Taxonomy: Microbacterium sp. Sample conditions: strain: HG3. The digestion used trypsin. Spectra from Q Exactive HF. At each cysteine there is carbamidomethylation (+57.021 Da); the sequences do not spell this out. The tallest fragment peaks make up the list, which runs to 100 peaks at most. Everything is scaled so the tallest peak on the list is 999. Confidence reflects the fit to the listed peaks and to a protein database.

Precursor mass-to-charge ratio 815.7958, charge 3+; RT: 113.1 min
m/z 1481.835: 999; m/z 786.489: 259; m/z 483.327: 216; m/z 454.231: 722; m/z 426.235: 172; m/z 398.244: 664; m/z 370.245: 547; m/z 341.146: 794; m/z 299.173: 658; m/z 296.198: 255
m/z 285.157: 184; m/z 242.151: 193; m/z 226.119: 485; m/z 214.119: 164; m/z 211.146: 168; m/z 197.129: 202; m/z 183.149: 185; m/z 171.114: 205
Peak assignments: 786.49 y7; 1481.84 y13; 242.15 b3; 299.17 b4; 398.24 b5; 370.25 a5; 341.15 int. PQD; 454.23 int. LPQD
Leading candidate: GALGVLPQDLPLQELDAAIREVK
Confidence: 60%
Other contenders: something unlisted (40%)